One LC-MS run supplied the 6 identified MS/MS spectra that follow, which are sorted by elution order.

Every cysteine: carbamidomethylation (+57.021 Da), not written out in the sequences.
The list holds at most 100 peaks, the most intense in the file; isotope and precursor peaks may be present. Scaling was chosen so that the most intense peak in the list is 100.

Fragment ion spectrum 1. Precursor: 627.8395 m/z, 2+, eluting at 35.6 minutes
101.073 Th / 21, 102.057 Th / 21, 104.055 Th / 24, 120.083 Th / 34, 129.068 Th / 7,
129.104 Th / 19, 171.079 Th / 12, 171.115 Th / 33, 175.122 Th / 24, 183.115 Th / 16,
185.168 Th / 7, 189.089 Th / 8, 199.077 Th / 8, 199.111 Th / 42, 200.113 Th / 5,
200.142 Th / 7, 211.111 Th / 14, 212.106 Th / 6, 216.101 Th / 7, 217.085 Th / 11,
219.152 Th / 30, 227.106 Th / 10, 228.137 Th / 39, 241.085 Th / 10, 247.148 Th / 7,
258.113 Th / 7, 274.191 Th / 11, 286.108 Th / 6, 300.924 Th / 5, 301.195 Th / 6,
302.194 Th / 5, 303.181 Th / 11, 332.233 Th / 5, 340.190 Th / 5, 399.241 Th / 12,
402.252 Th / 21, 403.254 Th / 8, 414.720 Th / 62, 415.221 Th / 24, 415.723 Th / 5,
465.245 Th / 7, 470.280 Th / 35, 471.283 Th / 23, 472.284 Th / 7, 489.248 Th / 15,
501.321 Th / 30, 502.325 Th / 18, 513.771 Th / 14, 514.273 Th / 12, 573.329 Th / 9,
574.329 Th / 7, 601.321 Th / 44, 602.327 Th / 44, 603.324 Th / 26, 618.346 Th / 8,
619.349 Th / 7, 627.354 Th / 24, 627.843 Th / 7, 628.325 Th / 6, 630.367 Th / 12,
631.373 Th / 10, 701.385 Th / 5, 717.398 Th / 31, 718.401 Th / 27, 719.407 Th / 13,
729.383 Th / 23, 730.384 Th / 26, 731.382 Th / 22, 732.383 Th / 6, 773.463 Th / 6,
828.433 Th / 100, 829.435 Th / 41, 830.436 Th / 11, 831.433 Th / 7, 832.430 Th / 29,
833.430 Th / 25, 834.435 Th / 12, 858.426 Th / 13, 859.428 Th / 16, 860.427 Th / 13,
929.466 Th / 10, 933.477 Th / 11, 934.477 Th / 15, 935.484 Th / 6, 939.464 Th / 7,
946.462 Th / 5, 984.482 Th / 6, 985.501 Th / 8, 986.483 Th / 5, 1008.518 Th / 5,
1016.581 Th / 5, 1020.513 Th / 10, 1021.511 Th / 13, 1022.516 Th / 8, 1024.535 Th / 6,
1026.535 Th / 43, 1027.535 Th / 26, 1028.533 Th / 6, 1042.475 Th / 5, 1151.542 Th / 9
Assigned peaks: 175.12 is y1+, 303.18 is y2+, 489.25 is y4+, 828.43 is y7+, 414.72 is y7++, 465.25 is y8++, 1026.54 is y9+, 513.77 is y9++, 228.14 is b2+, 1008.52 is y9-H2O+, 211.11 is b2-NH3+, 933.48 is b9-H2O+, 200.14 is a2+, 340.19 is int(PEI), 101.07 is immonium Q, 102.06 is immonium E, 415.22 is y7++ M+1, 415.72 is y7++ M+2, 514.27 is y9++ M+1, 829.44 is y7+ M+1, 830.44 is y7+ M+2, 831.43 is y7+ M+3, 934.48 is b9-H2O+ M+1, 935.48 is b9-H2O+ M+2, 1027.54 is y9+ M+1, 1028.53 is y9+ M+2
Call: LNPTPEIGEQR with an M+1 precursor
Conf.: 0.99

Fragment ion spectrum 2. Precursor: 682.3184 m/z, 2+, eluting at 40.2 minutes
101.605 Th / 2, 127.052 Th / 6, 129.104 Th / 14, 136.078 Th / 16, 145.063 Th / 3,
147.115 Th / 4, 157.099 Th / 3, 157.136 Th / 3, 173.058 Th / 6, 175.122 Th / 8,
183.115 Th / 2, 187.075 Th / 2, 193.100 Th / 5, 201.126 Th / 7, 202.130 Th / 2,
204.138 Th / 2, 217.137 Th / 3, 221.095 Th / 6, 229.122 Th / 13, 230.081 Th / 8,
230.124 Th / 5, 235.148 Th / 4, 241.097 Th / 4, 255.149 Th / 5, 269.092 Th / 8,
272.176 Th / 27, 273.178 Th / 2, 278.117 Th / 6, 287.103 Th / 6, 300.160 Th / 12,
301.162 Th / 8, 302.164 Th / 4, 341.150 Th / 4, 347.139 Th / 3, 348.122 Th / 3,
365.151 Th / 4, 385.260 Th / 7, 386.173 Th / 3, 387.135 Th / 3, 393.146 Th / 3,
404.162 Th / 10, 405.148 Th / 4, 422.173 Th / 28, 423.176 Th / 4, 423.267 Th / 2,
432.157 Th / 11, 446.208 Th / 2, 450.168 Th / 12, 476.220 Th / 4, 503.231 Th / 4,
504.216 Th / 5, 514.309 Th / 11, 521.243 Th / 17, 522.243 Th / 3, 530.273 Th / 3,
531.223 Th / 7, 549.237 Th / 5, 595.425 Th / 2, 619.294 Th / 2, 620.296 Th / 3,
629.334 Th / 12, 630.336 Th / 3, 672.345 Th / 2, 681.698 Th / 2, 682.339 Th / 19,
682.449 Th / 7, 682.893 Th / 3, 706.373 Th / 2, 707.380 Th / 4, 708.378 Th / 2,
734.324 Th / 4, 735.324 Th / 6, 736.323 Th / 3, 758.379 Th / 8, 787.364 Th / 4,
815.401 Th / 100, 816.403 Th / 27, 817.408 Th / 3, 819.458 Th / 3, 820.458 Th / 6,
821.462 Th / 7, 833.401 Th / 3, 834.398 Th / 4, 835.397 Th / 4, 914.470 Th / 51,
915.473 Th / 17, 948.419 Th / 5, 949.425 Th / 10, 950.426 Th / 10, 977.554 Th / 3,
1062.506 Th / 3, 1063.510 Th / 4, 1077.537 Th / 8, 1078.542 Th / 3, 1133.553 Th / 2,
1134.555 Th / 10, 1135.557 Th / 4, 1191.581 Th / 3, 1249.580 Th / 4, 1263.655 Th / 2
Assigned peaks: 175.12 is y1+, 272.18 is y2+, 385.26 is y3+, 514.31 is y4+, 629.33 is y5+, 758.38 is y6+, 815.40 is y7+, 914.47 is y8+, 1077.54 is y9+, 1134.56 is y10+, 1191.58 is y11+, 173.06 is b2+, 230.08 is b3+, 287.10 is b4+, 450.17 is b5+, 549.24 is b6+, 255.15 is y2-NH3+, 269.09 is b4-H2O+, 432.16 is b5-H2O+, 531.22 is b6-H2O+, 145.06 is a2+, 422.17 is a5+, 521.24 is a6+, 129.10 is int(VG-CO), 157.10 is int(VG), 187.08 is int(GE), 193.10 is int(GY-CO), 221.10 is int(GY), 278.12 is int(GGY), 393.15 is int(N[Deamidated]GGY), 136.08 is immonium Y, 273.18 is y2+ M+1, 423.18 is a5+ M+1, 522.24 is a6+ M+1, 630.34 is y5+ M+1, 816.40 is y7+ M+1, 817.41 is y7+ M+2, 915.47 is y8+ M+1, 1078.54 is y9+ M+1, 1135.56 is y10+ M+1
Call: GN[Deamidated]GGYVGEDEIPR
Conf.: 0.98

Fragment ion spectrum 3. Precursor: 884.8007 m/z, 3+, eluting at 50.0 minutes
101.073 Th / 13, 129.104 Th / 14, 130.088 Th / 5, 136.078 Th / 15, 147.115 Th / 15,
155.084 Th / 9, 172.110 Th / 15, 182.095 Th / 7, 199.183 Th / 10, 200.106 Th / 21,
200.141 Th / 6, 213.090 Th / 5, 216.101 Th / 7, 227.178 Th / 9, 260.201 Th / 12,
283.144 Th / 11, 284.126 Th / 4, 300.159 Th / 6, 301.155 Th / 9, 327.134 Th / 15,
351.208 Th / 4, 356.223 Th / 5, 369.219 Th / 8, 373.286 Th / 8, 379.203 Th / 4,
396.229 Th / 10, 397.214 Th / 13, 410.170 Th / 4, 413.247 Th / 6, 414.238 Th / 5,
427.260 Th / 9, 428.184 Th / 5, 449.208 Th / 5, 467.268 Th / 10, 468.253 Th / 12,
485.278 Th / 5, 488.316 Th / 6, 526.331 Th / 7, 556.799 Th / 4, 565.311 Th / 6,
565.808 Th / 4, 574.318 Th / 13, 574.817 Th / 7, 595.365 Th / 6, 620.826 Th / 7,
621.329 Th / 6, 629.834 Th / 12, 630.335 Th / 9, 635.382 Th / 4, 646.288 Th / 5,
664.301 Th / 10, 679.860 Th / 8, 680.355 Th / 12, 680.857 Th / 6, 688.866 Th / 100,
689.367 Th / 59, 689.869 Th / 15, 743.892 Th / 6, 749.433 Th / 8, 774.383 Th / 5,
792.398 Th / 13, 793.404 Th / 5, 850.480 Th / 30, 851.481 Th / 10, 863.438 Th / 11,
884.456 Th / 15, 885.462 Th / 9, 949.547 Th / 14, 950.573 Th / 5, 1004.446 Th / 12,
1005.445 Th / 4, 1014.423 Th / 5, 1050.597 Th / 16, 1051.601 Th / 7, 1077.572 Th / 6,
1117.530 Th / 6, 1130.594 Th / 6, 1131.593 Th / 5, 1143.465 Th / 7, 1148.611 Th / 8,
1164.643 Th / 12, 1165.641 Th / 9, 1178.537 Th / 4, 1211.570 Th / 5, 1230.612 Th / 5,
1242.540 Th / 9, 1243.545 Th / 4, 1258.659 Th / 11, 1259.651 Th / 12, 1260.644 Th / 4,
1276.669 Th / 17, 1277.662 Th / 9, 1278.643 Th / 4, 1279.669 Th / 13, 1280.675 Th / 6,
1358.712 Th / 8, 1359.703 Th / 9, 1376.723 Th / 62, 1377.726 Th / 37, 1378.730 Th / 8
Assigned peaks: 147.12 is y1+, 260.20 is y2+, 373.29 is y3+, 488.32 is y4+, 635.38 is y5+, 749.43 is y6+, 850.48 is y7+, 949.55 is y8+, 1050.60 is y9+, 1164.64 is y10+, 1279.67 is y11+, 1376.72 is y12+, 688.87 is y12++, 200.11 is b2+, 301.16 is b3+, 414.24 is b4+, 485.28 is b5+, 1148.61 is b11+, 1276.67 is b12+, 129.10 is y1-H2O+, 130.09 is y1-NH3+, 1358.71 is y12-H2O+, 1359.70 is y12-NH3+, 679.86 is y12-H2O++, 680.36 is y12-NH3++, 743.89 is y13-H2O++, 182.10 is b2-H2O+, 283.14 is b3-H2O+, 284.13 is b3-NH3+, 396.23 is b4-H2O+, 397.21 is b4-NH3+, 467.27 is b5-H2O+, 468.25 is b5-NH3+, 595.37 is b6-H2O+, 1130.59 is b11-H2O+, 1258.66 is b12-H2O+, 1259.65 is b12-NH3+, 629.83 is b12-H2O++, 101.07 is a1+, 172.11 is a2+, 199.18 is int(IL-CO), 200.14 is int(AK), 213.09 is int(PN[Deamidated]), 216.10 is int(SQ), 227.18 is int(IL), 327.13 is int(PN[Deamidated]N), 428.18 is int(SQPN[Deamidated]), 449.21 is int(PTYS), 664.30 is int(PTYSSQ), 136.08 is immonium Y, 630.34 is b12-H2O++ M+1, 680.86 is y12-NH3++ M+1, 689.37 is y12++ M+1, 689.87 is y12++ M+2, 851.48 is y7+ M+1, 1051.60 is y9+ M+1, 1131.59 is b11-H2O+ M+1, 1165.64 is y10+ M+1, 1260.64 is b12-NH3+ M+1, 1277.66 is b12+ M+1, 1280.68 is y11+ M+1, 1377.73 is y12+ M+1, 1378.73 is y12+ M+2
Call: QATIAKPTYSSQPN[Deamidated]NTVTNFDILK
Conf.: 0.90
Runners-up: QATIAKPTYSSQPNN[Deamidated]TVTNFDILK, probability 0.10

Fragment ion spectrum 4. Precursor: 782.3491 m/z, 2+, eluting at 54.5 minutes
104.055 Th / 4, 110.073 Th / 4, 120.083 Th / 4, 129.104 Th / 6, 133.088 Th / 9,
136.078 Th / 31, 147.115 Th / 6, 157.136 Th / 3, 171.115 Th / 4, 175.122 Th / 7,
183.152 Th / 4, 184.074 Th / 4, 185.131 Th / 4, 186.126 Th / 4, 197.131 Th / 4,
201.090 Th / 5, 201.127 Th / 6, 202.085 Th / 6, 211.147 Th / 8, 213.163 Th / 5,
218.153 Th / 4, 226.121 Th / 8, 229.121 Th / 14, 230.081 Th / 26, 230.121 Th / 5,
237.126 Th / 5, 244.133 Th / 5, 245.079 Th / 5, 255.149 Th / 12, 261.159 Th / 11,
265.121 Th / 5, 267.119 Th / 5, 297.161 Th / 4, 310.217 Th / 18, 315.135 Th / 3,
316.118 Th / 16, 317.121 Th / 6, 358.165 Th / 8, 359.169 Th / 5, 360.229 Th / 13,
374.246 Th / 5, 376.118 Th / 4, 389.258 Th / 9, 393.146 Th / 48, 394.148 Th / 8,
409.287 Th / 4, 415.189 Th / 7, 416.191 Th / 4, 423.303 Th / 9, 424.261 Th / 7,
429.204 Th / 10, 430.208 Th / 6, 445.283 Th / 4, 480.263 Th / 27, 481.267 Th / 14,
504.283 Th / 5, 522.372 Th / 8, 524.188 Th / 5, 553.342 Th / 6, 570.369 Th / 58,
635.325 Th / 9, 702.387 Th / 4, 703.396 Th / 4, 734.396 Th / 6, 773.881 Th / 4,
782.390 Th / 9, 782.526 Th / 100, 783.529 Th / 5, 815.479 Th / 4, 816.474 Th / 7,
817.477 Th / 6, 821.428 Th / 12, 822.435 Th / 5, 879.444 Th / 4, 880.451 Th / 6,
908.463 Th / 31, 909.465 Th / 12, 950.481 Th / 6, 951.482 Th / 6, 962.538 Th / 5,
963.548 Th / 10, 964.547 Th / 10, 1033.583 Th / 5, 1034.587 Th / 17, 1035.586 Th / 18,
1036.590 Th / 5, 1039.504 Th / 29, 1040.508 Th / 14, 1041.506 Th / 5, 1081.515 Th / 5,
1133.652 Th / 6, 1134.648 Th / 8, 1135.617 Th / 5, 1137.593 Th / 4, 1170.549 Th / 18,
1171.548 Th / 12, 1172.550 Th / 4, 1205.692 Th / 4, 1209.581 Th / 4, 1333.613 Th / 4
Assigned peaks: 175.12 is y1+, 389.26 is y3+, 504.28 is y4+, 635.33 is y5+, 734.40 is y6+, 821.43 is y7+, 908.46 is y8+, 1039.50 is y9+, 1170.55 is y10+, 1333.61 is y11+, 230.08 is b2+, 393.15 is b3+, 524.19 is b4+, 376.12 is b3-NH3+, 202.09 is a2+, 104.06 is immonium M, 136.08 is immonium Y, 394.15 is b3+ M+1, 822.44 is y7+ M+1, 909.47 is y8+ M+1, 1040.51 is y9+ M+1, 1041.51 is y9+ M+2, 1171.55 is y10+ M+1, 1172.55 is y10+ M+2
Call: NDYMMSSVMDTIR with an M+1 precursor
Conf.: 0.99

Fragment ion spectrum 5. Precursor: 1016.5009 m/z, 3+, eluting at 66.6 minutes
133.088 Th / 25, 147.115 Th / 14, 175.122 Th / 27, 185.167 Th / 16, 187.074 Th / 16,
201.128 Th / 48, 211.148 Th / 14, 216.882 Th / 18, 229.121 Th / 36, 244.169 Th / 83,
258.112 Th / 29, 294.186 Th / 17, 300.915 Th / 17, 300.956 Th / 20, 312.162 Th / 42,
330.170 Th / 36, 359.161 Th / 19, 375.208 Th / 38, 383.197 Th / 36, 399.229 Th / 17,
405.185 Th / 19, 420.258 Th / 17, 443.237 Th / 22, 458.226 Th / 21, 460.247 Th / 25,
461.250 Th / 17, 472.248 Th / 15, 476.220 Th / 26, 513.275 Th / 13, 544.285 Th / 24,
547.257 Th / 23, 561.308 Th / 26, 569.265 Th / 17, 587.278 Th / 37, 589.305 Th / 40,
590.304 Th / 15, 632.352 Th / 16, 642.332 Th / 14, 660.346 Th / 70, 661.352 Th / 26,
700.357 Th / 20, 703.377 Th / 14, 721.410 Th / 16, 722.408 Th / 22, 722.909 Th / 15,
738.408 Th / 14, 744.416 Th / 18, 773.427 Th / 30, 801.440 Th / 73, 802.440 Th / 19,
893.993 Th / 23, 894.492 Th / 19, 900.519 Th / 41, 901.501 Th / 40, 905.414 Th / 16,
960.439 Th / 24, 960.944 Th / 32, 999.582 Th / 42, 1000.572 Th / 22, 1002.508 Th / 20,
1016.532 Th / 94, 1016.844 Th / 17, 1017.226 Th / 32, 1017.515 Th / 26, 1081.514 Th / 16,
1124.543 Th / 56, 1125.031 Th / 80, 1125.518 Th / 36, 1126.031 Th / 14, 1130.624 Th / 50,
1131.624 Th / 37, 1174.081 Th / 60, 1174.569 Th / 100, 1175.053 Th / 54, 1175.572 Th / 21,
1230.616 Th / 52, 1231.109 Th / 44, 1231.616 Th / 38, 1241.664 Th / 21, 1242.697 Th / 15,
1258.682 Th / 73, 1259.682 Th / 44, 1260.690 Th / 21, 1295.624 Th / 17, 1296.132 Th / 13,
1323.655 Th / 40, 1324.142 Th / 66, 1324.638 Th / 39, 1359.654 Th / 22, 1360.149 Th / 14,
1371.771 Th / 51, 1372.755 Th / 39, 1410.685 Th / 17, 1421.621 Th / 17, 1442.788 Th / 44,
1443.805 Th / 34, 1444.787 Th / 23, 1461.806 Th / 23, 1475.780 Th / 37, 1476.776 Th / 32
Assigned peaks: 175.12 is y1+, 905.41 is y7+, 960.44 is y15++, 1124.54 is y18++, 1174.08 is y19++, 1230.62 is y20++, 1323.66 is y22++, 229.12 is b2+, 330.17 is b3+, 458.23 is b5+, 587.28 is b6+, 700.36 is b7+, 258.11 is y4-H2O++, 312.16 is b3-H2O+, 383.20 is b4-H2O+, 569.27 is b6-H2O+, 201.13 is a2+, 960.94 is y15++ M+1, 1231.11 is y20++ M+1, 1231.62 is y20++ M+2
Call: DLTAGEIVSQIMQVQHYLDDKEENDR with an M+1 precursor
Conf.: 0.90

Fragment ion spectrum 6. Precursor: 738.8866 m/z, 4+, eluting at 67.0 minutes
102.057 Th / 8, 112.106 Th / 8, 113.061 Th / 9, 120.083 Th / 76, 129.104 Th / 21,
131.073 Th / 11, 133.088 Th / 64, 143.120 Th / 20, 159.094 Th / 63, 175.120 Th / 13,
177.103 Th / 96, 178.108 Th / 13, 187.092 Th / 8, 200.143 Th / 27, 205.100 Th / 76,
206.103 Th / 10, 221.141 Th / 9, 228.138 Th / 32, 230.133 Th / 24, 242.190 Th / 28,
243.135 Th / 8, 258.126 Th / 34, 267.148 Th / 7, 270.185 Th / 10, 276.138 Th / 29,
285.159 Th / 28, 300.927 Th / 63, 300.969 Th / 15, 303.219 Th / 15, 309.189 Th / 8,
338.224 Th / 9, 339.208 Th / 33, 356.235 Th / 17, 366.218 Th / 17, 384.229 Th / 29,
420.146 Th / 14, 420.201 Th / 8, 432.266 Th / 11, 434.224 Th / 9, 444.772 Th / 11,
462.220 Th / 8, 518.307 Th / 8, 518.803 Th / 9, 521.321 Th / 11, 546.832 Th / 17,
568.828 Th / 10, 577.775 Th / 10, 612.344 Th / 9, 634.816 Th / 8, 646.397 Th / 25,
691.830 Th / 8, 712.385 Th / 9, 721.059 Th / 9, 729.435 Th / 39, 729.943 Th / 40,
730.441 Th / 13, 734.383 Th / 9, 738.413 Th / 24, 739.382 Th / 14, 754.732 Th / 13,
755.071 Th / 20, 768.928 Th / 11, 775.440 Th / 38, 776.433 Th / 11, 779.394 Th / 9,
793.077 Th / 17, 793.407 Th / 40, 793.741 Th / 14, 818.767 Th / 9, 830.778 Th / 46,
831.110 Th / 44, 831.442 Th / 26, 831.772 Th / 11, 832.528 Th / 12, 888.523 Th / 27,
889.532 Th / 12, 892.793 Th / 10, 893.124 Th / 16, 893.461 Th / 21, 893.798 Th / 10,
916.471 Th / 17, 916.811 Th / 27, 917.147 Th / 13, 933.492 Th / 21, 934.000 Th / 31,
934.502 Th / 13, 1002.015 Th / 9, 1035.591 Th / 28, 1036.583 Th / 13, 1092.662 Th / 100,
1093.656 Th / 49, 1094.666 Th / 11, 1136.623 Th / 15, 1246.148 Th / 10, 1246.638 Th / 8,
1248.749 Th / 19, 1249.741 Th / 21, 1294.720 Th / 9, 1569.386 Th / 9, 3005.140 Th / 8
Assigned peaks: 175.12 is y1+, 303.22 is y2+, 432.27 is y3+, 646.40 is y5+, 775.44 is y6+, 888.52 is y7+, 444.77 is y7++, 1035.59 is y8+, 518.31 is y8++, 1136.62 is y9+, 568.83 is y9++, 612.34 is y10++, 1294.72 is y11+, 712.39 is y12++, 768.93 is y13++, 933.49 is y16++, 721.06 is y19+++, 754.73 is y20+++, 793.08 is y21+++, 830.78 is y22+++, 892.79 is y23+++, 916.47 is y24+++, 205.10 is b2+, 276.14 is b3+, 462.22 is b4+, 187.09 is b2-H2O+, 258.13 is b3-H2O+, 177.10 is a2+, 434.22 is a4+, 734.38 is p-NH3++++, 243.14 is int(LE), 102.06 is immonium E, 120.08 is immonium F, 159.09 is immonium W, 178.11 is a2+ M+1, 206.10 is b2+ M+1, 755.07 is y20+++ M+1, 793.41 is y21+++ M+1, 793.74 is y21+++ M+2, 831.11 is y22+++ M+1, 831.44 is y22+++ M+2, 831.77 is y22+++ M+3, 889.53 is y7+ M+1, 893.12 is y23+++ M+1, 893.46 is y23+++ M+2, 893.80 is y23+++ M+3, 916.81 is y24+++ M+1, 917.15 is y24+++ M+2, 934.00 is y16++ M+1, 934.50 is y16++ M+2
Call: GFAWLDTGTHESLLEASTFIETIEKR with an M+1 precursor
Conf.: 0.99

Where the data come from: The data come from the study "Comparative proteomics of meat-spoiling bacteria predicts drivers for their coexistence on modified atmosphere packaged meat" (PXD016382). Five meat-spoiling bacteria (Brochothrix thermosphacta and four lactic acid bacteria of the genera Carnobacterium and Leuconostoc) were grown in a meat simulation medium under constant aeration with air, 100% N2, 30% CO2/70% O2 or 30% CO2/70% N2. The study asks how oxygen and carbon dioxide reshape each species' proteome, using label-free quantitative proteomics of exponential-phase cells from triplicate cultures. Sample conditions: material: bacterial cells; medium: meat simulation medium; time: exponential growth phase. Proteolysis was carried out with trypsin. Fragmentation by HCD; spectra measured on Q Exactive HF-X.